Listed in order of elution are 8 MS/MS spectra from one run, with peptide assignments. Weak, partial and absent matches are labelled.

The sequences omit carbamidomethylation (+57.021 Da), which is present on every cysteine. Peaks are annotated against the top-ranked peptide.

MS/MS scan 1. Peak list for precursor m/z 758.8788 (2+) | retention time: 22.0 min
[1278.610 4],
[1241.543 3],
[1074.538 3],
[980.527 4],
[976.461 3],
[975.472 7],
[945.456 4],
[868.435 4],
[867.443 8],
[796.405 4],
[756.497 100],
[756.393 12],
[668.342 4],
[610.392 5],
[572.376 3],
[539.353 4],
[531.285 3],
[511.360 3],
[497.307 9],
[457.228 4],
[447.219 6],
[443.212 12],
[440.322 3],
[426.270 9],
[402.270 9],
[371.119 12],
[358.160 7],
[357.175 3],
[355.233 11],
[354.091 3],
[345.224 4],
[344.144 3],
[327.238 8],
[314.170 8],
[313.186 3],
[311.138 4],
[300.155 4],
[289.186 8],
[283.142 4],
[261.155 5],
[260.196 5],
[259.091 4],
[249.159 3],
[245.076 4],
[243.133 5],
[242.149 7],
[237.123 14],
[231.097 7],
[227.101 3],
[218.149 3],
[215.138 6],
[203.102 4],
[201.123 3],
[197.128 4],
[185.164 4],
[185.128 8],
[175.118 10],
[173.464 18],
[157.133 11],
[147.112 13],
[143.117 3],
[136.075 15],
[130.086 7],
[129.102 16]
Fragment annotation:
* 129.102 = y1-H2O
* 147.112 = y1
* 443.212 = b4
* 157.133 = a2
* 185.128 = b2
* 314.170 = b3
* 130.086 = y1-NH3
* 975.472 = y9
* 447.219 = y4
* 1074.538 = y10
Sequence: ALEEVGD(me)KVDANDK
Estimated probability: 0.20
Competing matches: ALEEVGDKVD(me)ANDK - 0.20
The site of the modification is ambiguous.

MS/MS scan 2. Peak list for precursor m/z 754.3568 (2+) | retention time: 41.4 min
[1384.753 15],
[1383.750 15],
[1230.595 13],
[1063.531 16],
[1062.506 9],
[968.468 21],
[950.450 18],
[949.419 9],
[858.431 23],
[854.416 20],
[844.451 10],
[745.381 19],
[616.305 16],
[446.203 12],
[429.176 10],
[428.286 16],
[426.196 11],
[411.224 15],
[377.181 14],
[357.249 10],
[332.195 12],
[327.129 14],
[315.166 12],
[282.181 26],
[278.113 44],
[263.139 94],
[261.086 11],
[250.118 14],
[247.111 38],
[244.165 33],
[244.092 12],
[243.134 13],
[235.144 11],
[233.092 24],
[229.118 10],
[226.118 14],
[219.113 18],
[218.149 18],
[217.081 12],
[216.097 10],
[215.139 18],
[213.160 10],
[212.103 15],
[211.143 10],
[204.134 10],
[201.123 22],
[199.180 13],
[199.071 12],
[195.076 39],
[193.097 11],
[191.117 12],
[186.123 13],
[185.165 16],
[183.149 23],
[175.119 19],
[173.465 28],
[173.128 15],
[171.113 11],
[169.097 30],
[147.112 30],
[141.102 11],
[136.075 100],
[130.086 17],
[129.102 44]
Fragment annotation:
* 136.075 = immonium Y
* 263.139 = y2
* 278.113 = b2
* 282.181 = int PAL
* 411.224 = int PALE
* 377.181 = y3
* 250.118 = a2
* 1230.595 = y11
* 446.203 = b4
* 315.166 = int EGK
* 261.086 = b2-NH3
* 429.176 = b4-NH3
* 949.419 = y8
* 1062.506 = y9
Sequence: YNPALEEEGKNPF
Estimated probability: 0.80
Competing matches: none found

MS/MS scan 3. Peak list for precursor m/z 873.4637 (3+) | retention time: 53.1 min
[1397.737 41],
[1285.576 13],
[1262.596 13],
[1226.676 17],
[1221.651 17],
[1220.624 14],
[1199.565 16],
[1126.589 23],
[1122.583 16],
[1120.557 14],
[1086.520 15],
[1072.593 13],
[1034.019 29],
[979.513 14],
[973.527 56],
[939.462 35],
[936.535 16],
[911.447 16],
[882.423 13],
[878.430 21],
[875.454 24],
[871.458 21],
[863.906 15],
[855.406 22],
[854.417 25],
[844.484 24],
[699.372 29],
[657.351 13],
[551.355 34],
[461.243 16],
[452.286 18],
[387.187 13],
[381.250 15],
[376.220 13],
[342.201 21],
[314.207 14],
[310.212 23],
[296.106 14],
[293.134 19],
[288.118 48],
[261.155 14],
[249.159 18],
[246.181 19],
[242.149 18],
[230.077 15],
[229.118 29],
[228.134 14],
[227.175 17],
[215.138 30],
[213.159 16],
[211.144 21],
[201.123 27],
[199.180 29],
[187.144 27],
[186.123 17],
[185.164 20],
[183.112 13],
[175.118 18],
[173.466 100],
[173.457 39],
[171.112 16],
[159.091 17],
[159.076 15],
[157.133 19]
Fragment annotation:
* 973.527 = y8
* 1397.737 = y12
* 551.355 = b6
* 1034.019 = y20++
* 699.372 = y12++
* 844.484 = y7
* 310.212 = int PLV
* 246.181 = y2
* 452.286 = b5
* 242.149 = b3
* 171.112 = b2
* 911.447 = y18-NH3++
* 381.250 = int VAPL
* 1072.593 = y9
Sequence: AVAPLVPMGANAGAPNNVEQQTQIVK isolated at M+1
Estimated probability: 0.90
Competing matches: none found
Calculated mass: 2616.3694 Da

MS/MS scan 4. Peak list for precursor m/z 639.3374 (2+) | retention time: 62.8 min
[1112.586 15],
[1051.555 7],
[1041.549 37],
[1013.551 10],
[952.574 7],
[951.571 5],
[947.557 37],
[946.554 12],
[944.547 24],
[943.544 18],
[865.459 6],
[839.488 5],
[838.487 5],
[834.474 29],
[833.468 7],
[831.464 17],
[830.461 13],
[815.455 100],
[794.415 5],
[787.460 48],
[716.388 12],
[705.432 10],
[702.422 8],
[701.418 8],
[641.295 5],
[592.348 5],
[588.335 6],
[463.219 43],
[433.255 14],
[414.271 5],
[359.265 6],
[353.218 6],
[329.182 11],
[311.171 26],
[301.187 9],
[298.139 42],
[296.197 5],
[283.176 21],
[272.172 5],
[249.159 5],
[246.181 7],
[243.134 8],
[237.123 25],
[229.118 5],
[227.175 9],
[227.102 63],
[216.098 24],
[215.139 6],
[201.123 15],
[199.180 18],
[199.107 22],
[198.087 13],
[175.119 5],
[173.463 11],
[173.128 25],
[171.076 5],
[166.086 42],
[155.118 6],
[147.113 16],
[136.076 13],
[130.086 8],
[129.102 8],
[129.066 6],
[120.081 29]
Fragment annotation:
* 815.455 = b6
* 787.460 = a6
* 463.219 = y4
* 298.139 = int PEA
* 166.086 = y1
* 1041.549 = b8
* 120.081 = immonium F
* 237.123 = y2
* 1112.586 = b9
* 433.255 = b3
* 136.076 = immonium Y
* 716.388 = b5
* 1013.551 = a8
* 249.159 = a2
Sequence: LYRPWVPEAF
Estimated probability: 0.99
Competing matches: none found
Calculated mass: 1276.6604 Da

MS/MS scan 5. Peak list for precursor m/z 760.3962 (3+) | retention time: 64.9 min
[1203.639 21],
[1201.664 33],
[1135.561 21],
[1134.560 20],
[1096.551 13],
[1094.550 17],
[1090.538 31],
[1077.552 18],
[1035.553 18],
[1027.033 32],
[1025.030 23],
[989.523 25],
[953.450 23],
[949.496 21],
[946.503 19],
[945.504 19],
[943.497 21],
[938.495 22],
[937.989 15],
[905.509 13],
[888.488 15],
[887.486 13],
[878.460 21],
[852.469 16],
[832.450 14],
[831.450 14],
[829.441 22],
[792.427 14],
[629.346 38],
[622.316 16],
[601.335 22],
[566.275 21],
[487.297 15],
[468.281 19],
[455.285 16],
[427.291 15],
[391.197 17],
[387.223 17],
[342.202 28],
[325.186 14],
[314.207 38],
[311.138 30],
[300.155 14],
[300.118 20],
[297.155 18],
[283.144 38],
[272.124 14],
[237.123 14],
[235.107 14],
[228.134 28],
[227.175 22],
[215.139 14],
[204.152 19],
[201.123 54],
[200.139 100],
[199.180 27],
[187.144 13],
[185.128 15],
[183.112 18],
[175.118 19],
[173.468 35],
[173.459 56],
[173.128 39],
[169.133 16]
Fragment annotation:
* 200.139 = a2
* 1201.664 = y10
* 228.134 = b2
* 989.523 = y8
* 1025.030 = y17++
* 601.335 = y10++
* 829.441 = y14++
* 943.497 = y16++
* 175.118 = y1
* 391.197 = b3
* 852.469 = y7
* 487.297 = y4
Sequence: NLYDIDNQVLVHHIDQALR isolated at M+3
Estimated probability: 0.65
Competing matches: none found

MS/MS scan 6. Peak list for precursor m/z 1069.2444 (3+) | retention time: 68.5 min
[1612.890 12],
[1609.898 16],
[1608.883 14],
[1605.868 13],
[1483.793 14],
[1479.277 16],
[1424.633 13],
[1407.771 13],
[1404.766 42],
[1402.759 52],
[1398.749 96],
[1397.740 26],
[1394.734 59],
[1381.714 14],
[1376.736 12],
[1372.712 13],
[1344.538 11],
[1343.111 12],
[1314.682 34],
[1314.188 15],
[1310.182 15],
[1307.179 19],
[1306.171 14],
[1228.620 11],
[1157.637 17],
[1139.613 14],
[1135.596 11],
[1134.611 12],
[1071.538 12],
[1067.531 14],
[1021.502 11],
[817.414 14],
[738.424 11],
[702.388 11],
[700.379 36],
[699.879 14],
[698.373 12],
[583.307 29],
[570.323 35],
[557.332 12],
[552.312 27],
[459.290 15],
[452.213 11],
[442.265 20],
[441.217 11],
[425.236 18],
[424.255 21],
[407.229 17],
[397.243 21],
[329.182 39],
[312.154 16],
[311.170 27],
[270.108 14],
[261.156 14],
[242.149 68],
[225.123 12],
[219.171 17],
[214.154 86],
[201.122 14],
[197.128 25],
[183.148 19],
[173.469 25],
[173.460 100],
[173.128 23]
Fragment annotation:
* 214.154 = a2
* 242.149 = b2
* 329.182 = b3
* 570.323 = b5
* 583.307 = int PGDTVI
* 552.312 = b5-H2O
* 311.170 = b3-H2O
* 424.255 = b4-H2O
* 442.265 = b4
* 425.236 = b4-NH3
* 312.154 = b3-NH3
* 261.156 = y2
* 1381.714 = y26++
* 270.108 = int PGD
* 1372.712 = y26-H2O++
* 225.123 = b2-NH3
* 1134.611 = b11-H2O
* 738.424 = y6
* 1135.596 = b11-NH3
Sequence: QISLQPGDTVIFSSNPIPGNTISVNHLINK isolated at M+2
Estimated probability: 0.60
Competing matches: none found

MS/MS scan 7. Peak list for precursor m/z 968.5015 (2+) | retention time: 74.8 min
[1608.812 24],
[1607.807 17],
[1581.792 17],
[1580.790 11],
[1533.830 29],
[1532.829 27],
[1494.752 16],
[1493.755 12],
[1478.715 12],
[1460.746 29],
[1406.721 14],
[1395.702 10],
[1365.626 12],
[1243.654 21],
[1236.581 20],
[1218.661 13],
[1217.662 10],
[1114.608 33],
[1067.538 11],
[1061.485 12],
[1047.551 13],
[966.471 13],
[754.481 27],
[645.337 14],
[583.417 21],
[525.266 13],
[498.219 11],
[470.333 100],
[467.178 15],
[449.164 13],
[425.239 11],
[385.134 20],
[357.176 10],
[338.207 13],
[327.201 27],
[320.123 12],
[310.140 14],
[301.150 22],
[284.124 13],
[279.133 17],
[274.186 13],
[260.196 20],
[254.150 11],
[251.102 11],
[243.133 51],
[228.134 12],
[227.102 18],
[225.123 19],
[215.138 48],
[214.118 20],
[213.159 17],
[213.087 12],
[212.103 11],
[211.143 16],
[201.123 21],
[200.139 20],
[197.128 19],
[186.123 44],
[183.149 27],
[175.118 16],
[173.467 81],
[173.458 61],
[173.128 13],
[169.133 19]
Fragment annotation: nothing assigned
Sequence: unassigned

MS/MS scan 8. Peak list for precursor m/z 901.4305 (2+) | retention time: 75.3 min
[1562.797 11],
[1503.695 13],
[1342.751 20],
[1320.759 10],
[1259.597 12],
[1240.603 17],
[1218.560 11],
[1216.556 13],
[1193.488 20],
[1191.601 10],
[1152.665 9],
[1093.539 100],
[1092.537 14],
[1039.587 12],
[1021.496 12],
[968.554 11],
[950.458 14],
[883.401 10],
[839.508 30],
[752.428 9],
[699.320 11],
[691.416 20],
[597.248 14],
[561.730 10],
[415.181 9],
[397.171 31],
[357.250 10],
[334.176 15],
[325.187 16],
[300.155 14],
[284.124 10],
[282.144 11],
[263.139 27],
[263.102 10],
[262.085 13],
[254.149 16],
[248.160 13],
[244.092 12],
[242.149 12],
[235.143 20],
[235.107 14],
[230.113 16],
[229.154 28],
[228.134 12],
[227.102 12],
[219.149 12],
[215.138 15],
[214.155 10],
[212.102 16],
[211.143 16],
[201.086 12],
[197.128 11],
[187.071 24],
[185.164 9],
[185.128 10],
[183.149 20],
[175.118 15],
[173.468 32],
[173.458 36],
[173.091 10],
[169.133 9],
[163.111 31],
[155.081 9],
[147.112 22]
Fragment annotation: nothing assigned
Sequence: no reliable match

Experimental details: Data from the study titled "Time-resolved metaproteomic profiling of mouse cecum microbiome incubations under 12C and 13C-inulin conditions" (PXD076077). Digestion was done with trypsin. Fragmentation: HCD; instrument: Orbitrap Fusion.